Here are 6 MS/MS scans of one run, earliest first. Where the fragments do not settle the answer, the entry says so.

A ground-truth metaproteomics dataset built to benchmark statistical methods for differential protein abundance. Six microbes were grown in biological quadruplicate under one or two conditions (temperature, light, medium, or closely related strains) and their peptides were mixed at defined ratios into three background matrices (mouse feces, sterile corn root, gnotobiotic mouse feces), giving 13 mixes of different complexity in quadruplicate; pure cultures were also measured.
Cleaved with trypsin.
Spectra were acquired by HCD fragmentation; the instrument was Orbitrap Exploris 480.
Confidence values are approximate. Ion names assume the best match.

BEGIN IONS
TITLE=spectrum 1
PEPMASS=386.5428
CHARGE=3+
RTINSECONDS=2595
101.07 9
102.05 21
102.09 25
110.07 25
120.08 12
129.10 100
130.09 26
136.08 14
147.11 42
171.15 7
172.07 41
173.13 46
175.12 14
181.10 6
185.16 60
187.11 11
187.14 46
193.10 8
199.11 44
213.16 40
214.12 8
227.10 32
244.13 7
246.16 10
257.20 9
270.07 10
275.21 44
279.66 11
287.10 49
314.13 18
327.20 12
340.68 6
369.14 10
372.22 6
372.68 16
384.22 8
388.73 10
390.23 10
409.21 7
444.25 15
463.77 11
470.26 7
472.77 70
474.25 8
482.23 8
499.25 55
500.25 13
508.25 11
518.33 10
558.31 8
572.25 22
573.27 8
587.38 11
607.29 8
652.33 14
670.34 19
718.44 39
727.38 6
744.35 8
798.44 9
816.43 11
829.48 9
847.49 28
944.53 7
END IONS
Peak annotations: 187.14 a2 | 110.07 imm. H | 102.05 imm. E | 372.68 y6++ | 175.12 y1 | 607.29 y5 | 744.35 y6 | 340.68 y6-CH4SO++
Likeliest peptide: TLVVHEVM[Oxidation]GR as its M+1 isotope
Chance of being right: 30%
Also possible: QAAIDQAEAIK (confidence 5%)
Another sequence also explains some of the peaks.

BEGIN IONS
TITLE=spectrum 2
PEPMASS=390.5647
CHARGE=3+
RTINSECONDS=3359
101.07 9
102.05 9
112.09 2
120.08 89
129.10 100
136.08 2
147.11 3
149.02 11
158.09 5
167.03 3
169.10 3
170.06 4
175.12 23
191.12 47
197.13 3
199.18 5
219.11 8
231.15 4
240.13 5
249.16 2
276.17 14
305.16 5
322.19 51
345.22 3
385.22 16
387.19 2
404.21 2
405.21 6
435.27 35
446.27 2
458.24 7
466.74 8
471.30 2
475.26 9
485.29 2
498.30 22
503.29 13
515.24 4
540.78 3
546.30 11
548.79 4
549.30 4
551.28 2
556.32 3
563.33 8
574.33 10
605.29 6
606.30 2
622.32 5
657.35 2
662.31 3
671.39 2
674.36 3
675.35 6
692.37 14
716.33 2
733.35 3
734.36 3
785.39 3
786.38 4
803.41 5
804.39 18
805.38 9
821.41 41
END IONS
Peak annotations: 175.12 y1 | 498.30 b4 | 385.22 b3 | 503.29 y5 | 574.33 y6 | 158.09 y1-NH3 | 345.22 y3 | 556.32 y6-H2O | 671.39 y7 | 485.29 y5-H2O | 446.27 y4 | 112.09 imm. R-NH3
Likeliest peptide: RLDIPAGTAVR as its M+1 isotope
Chance of being right: 90%

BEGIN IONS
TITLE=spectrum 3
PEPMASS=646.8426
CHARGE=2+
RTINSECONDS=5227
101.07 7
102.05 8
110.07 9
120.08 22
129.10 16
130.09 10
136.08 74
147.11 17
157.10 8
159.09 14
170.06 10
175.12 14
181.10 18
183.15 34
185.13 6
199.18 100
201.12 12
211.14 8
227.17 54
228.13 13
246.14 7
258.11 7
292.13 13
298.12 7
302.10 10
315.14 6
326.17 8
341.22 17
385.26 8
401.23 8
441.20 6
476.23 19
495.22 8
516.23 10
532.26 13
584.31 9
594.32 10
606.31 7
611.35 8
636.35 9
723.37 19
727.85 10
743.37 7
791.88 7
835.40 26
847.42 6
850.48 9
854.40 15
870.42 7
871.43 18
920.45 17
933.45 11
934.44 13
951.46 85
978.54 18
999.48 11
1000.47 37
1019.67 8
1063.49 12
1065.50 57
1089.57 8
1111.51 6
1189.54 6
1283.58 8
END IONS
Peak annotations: 199.18 a2 | 951.46 y8 | 136.08 imm. Y | 1065.50 y9 | 227.17 b2 | 723.37 y6 | 476.23 y8++ | 147.11 y1 | 341.22 b3 | 129.10 y1-H2O | 854.40 y7 | 228.13 int. IN | 934.44 y8-NH3 | 933.45 y8-H2O | 130.09 y1-NH3 | 594.32 y5 | 102.05 imm. E
Likeliest peptide: IINPMENYGLK as its M+1 isotope
Chance of being right: 99%

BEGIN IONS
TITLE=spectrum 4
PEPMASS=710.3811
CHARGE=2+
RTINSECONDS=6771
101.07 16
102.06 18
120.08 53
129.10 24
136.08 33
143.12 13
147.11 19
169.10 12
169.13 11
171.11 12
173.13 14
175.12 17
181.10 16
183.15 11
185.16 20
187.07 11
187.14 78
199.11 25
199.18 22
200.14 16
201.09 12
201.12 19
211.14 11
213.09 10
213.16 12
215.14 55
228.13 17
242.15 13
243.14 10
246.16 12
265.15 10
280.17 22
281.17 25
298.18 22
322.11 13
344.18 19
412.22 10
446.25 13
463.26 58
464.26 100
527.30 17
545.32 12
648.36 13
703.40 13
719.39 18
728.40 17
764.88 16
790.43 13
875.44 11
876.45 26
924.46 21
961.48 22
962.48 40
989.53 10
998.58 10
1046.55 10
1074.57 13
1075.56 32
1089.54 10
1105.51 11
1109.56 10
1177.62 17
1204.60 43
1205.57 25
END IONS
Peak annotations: 187.14 a2 | 215.14 b2 | 962.48 y8 isotope | 961.48 y8 | 344.18 b3 | 102.06 imm. E | 175.12 y1 | 545.32 y4 | 246.16 y2
Likeliest peptide: TLELSDVDWIAR as its M+2 isotope
Chance of being right: 70%
Also possible: TLEAGRERPYAR as its M+1 isotope (confidence 5%)
Another sequence also explains some of the peaks.

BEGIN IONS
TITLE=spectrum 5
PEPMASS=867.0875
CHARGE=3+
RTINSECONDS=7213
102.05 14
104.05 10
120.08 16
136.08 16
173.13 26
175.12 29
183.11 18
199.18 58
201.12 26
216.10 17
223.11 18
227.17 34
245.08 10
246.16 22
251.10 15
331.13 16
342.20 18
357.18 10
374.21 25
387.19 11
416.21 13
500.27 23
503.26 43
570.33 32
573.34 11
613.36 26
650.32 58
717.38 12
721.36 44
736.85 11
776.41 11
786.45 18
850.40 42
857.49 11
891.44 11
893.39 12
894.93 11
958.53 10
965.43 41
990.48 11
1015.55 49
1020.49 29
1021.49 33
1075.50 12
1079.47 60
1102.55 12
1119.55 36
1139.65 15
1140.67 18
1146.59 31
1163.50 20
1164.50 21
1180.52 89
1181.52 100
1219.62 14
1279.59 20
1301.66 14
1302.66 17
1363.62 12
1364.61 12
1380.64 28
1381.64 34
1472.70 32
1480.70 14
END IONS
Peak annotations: 1181.52 y10 isotope | 1180.52 y10 | 1079.47 y9 | 650.32 y5 | 199.18 a2 | 721.36 y6 | 503.26 y4 | 850.40 y7 | 965.43 y8 | 1119.55 b10 | 227.17 b2 | 1381.64 y12 isotope | 1021.49 b9 isotope | 175.12 y1 | 1020.49 b9 | 1380.64 y12 | 173.13 int. VT-CO | 613.36 b6 | 201.12 int. VT | 374.21 y3 | 500.27 b5 | 246.16 y2 | 1164.50 y10-NH3 isotope | 1163.50 y10-NH3 | 1279.59 y11 | 342.20 b3 | 183.11 int. VT-H2O | 1302.66 b12-H2O isotope | 216.10 int. TN | 331.13 int. TND | 120.08 imm. F | 136.08 imm. Y | 1301.66 b12-H2O | 102.05 imm. E | 416.21 int. TVTN | 1363.62 y12-NH3 | 891.44 b8 | 387.19 int. LDTG | 776.41 b7 | 245.08 int. DE
Likeliest peptide: ILDTGIYDEVVTVTNDEAFEQAR as its M+1 isotope
Chance of being right: 99%

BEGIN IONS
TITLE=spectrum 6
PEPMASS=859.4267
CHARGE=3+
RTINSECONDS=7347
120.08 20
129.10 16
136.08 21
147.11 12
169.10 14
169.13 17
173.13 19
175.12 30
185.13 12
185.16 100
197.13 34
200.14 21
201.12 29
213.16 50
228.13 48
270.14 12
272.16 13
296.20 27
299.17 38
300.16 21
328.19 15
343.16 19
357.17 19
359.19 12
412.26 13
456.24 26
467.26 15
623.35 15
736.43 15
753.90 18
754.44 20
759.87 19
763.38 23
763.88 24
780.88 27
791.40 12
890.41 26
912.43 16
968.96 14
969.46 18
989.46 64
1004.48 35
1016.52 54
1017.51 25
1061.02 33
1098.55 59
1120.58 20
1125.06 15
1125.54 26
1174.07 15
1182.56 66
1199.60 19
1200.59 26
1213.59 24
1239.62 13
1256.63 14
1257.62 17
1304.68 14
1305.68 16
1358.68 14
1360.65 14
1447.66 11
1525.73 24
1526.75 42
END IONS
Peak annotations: 185.16 a2 | 1182.56 y22++ | 1016.52 y8 | 213.16 b2 | 228.13 int. AGV | 1004.48 y18++ | 1061.02 y19++ | 175.12 y1 | 456.24 b5 | 357.17 int. LDGA | 969.46 y17++ isotope | 1257.62 b13-H2O | 912.43 y16++ | 1174.07 y22-NH3++ | 1125.06 y21++ | 328.19 b3 | 968.96 y17++ | 272.16 y4-H2O++ | 791.40 y6
Likeliest peptide: VLDGAIALLDANAGVEPQTETVWR, carrying a calcium ion in place of two protons (+37.947 Da) at an undetermined site
Chance of being right: 40%